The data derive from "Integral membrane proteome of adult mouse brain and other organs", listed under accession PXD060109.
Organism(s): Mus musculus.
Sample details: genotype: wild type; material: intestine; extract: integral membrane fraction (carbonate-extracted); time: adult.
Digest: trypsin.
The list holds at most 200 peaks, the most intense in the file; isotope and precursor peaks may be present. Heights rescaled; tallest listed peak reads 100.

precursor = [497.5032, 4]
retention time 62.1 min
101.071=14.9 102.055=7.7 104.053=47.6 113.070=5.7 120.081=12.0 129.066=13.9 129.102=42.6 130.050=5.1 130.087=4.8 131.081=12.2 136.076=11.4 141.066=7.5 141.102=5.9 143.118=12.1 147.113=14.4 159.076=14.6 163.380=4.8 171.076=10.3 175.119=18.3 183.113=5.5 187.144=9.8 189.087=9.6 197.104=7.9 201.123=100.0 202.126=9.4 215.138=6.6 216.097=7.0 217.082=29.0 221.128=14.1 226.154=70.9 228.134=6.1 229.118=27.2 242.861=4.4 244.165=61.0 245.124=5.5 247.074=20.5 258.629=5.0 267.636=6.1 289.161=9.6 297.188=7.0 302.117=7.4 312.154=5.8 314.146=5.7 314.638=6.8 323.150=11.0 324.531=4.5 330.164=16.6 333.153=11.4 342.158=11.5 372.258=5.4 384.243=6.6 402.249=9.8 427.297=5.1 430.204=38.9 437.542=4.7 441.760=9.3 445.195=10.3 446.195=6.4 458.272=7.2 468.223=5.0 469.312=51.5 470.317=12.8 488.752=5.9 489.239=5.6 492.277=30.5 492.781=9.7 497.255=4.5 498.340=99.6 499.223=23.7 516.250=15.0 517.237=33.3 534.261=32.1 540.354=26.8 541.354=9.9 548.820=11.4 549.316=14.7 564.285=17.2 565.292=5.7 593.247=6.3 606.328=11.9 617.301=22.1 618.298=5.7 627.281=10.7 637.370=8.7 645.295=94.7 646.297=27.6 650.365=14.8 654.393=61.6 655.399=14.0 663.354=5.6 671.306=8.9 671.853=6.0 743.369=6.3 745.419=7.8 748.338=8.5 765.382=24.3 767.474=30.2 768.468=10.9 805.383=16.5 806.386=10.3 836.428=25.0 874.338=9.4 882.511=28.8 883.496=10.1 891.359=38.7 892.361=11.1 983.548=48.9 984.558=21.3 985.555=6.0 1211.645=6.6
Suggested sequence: GRSESQMDITDINAPKPK
Certainty: confident
PTMs: none; Bonds covered: 14 of 17; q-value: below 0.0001; Source protein: Neprilysin (Mme, Q61391); Position in protein: 2-19; Measured neutral mass: 1985.984 Da
Peaks accounted for: 101.071 = imm Q, 102.055 = imm E, 104.053 = imm M, 129.102 = y1-H2O, 130.087 = y1-NH3, 147.113 = y1, 187.144 = internal IT-CO, 189.087 = internal SE-CO, 197.104 = b2-NH3, 201.123 = internal DI-CO, 202.126 = internal DI-CO iso1, 215.138 = internal IT, 216.097 = internal SQ, 217.082 = internal SE, 226.154 = y2-H2O, 228.134 = internal IN, 229.118 = internal DI, 244.165 = y2, 247.074 = internal MD, 312.154 = internal DIT-H2O, 314.146 = b6-H2O^2+, 314.638 = b6-NH3^2+, 323.150 = b6^2+, 330.164 = internal DIT, 372.258 = y3, 384.243 = y7^2+, 430.204 = b4, 441.760 = y8^2+, 469.312 = y4, 470.317 = y4 iso1, 489.239 = a5, 492.277 = y9^2+, 492.781 = y9^2+ iso1, 499.223 = b5-H2O, 517.237 = b5, 540.354 = y5, 541.354 = y5 iso1, 548.820 = y10^2+, 606.328 = y11^2+, 617.301 = a6, 627.281 = b6-H2O, 637.370 = y6-NH3, 645.295 = b6, 646.297 = b6 iso1, 654.393 = y6, 655.399 = y6 iso1, 671.853 = y12^2+, 767.474 = y7, 874.338 = b8-NH3, 882.511 = y8, 891.359 = b8, 892.361 = b8 iso1, 983.548 = y9, 984.558 = y9 iso1, 985.555 = y9 iso2, 1211.645 = y11